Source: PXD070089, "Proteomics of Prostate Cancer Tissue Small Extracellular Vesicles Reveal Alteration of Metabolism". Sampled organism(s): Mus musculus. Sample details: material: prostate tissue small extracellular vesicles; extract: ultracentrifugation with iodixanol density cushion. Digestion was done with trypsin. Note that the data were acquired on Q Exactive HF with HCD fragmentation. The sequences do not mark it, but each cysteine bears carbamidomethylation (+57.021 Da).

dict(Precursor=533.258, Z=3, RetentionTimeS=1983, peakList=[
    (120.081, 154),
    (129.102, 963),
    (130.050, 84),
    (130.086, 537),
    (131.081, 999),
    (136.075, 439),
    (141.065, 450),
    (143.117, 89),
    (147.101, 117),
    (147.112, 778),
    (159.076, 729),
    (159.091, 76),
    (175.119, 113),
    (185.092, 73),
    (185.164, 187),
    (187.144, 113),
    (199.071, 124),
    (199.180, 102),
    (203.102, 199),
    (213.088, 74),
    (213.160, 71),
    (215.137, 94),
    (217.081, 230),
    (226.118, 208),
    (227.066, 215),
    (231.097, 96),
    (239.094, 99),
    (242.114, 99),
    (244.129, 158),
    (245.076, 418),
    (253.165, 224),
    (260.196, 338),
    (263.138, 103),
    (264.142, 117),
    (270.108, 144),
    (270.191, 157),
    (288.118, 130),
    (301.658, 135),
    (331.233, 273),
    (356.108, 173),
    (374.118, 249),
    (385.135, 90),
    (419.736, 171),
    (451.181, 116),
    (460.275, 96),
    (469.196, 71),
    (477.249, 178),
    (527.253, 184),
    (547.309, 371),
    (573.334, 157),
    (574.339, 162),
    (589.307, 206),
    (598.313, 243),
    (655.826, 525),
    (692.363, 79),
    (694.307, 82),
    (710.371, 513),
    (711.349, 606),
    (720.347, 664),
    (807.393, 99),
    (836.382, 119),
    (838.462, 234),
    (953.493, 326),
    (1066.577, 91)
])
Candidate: GTEDELDKYSEALK, probability 99%
PTMs: none
Share of listed intensity explained: 76%
Peak identities: 129.10 y1-H2O+; 130.09 y1-NH3+; 131.08 a2+; 136.08 immonium Y; 141.07 b2-H2O+; 147.11 y1+; 159.08 b2+; 199.07 internal SE-H2O; 203.10 internal TE-CO; 213.09 internal TE-H2O; 217.08 internal SE; 227.07 internal ED-H2O; 231.10 internal TE; 244.13 internal DK; 245.08 internal ED; 260.20 y2+; 270.11 b3-H2O+; 288.12 b3+; 331.23 y3+; 356.11 internal EDE-H2O; 374.12 internal EDE; 385.14 b4-H2O+; 419.74 y7++; 451.18 internal YSEA; 460.28 y4+; 477.25 y8++; 527.25 precursor-H2O+++; 547.31 y5+; 589.31 y10-H2O++; 598.31 y10++; 655.83 y11++; 692.36 y6-H2O+; 710.37 y6+; 720.35 y12++; 838.46 y7+; 953.49 y8+; 1066.58 y9+